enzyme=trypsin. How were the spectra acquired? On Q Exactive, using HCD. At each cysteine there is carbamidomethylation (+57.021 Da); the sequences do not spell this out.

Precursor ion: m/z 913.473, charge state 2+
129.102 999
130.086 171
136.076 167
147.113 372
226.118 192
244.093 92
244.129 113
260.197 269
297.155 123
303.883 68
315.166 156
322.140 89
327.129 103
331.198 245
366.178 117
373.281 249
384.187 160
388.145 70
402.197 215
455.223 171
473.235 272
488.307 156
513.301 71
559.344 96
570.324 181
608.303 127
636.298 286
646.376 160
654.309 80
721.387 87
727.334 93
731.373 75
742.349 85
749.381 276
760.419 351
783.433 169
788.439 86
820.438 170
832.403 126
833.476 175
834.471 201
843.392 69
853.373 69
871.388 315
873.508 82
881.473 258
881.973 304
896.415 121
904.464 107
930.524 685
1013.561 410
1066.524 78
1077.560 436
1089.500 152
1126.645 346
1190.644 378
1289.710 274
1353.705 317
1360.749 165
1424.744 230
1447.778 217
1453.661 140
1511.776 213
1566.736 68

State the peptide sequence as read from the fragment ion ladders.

Precursor: m/z 913.473; charge: 2+; neutral mass: 1824.931 Da.

Beginning at water plus a proton (19.018), read the y ions from the C-terminus:
y1 147.113: +128.095 = K
y2 260.197: +113.084 = L/I
y3 373.281: +113.084 = L/I
y4 488.307: +115.026 = D
y5 559.344: +71.037 = A
y6 646.376: +87.032 = S
y7 760.419: +114.043 = N
y8 873.508: +113.089 = L/I
y9 930.524: +57.016 = G
y10 1077.560: +147.036 = M(+15.99)
y11 1190.644: +113.084 = L/I
y12 1353.705: +163.061 = Y
y13 1424.744: +71.039 = A
y14 1511.776: +87.032 = S
The gap from the last y ion to the whole peptide (MH+) is 314.16, which corresponds to perhaps K + W (order unknown)

b ladder, read from the N-terminal end, beginning with a proton (1.007):
b ion 315.166: +314.159 = perhaps K + W (order unknown)
b ion 402.197: +87.031 = S
b ion 473.235: +71.038 = A
b ion 636.298: +163.063 = Y
b ion 749.381: +113.083 = L/I
b ion 896.415: +147.034 = M(+15.99)
b ion 1066.524: +170.109 = perhaps A + V, or G + L/I (order unknown)
b ion 1453.661: +387.137 = a gap, not read here
b ion 1566.736: +113.075 = L/I
Remaining mass between the last b ion and MH+ - H2O: 241.19 = perhaps K + L/I (order unknown)

Combined: <314.159>SAYLM(+15.99)GLNSADLLK. These steps give only the mass of each gap. L is written for L/I.

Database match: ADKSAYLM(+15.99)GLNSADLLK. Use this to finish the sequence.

Gap 314.159 -> ADK (314.159)
Total: 1824.929 Da calculated, 1824.931 Da from the precursor.

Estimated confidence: 0.99
Assigned peaks:
* 147.113 = y1
* 260.197 = y2
* 373.281 = y3
* 488.307 = y4
* 559.344 = y5
* 646.376 = y6
* 760.419 = y7
* 873.508 = y8
* 930.524 = y9
* 1077.560 = y10
* 1190.644 = y11
* 1353.705 = y12
* 1424.744 = y13
* 1511.776 = y14
* 820.438 = y15^2+
* 315.166 = b3
* 402.197 = b4
* 473.235 = b5
* 636.298 = b6
* 749.381 = b7
* 896.415 = b8
* 1066.524 = b10
* 1453.661 = b14
* 727.334 = b14^2+
* 1566.736 = b15
* 129.102 = y1-H2O
* 130.086 = y1-NH3
* 1013.561 = y10-CH4SO
* 1126.645 = y11-CH4SO
* 1289.710 = y12-CH4SO
* 1360.749 = y13-CH4SO
* 1447.778 = y14-CH4SO
* 788.439 = y15-CH4SO^2+
* 297.155 = b3-H2O
* 384.187 = b4-H2O
* 455.223 = b5-H2O
* 731.373 = b7-H2O
* 608.303 = a6
* 721.387 = a7
* 881.473 = p-CH4SO^2+
* 904.464 = p-H2O^2+
* 244.129 = internal DK
* 322.140 = internal SAY
* 388.145 = internal NSAD
* 136.076 = Y immonium
* 881.973 = p-CH4SO^2+ M+1